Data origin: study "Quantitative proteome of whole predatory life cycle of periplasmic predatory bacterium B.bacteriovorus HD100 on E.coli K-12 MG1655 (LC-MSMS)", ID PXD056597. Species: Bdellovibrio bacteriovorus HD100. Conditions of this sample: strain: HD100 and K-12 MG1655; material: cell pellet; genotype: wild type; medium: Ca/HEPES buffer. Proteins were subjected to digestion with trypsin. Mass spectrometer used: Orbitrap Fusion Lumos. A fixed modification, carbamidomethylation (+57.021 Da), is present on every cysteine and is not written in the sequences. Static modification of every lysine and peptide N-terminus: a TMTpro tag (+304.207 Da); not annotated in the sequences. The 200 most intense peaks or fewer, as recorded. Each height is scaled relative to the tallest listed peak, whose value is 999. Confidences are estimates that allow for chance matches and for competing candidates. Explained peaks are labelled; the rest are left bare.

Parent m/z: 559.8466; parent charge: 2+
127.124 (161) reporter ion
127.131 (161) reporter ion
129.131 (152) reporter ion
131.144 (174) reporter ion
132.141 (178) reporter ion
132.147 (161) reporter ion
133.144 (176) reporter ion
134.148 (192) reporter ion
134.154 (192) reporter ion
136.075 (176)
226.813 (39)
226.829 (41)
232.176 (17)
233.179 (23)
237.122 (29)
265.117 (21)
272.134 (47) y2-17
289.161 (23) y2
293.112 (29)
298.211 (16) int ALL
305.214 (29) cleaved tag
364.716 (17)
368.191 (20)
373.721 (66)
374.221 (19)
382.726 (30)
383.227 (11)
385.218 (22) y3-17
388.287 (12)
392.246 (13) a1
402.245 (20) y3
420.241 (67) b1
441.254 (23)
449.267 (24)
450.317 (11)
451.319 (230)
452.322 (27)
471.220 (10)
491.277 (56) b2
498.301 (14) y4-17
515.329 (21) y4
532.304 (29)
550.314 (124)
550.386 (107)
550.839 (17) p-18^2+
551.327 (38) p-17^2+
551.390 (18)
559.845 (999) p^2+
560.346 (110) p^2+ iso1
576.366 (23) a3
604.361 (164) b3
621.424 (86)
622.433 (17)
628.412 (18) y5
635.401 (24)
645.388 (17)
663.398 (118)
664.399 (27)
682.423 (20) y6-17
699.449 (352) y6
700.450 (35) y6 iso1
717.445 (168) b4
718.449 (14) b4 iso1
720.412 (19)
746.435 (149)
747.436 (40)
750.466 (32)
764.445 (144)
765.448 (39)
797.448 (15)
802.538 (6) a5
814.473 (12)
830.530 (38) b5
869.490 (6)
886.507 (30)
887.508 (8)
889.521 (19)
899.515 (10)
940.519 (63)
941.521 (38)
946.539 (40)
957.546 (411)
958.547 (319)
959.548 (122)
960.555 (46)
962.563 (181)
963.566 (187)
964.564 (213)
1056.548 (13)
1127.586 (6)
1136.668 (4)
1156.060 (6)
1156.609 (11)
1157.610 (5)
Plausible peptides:
1. DALLLNR: secure, 99%
Modifications: only the fixed ones; Molecular formula: C43[13C]7H88N12[15N]2O14; Error: +0.6 ppm; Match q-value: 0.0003; Species: Bdellovibrio bacteriovorus; Measured neutral mass: 1117.679 Da
Another precursor seems to contribute: SGTLTYEAVK (3+), giving b2 449.267, y1 451.319, b3 550.314, y2 550.386, y3 621.424, b4 663.398, y4 750.466, b5 764.445, b7 1056.548, b8 1127.586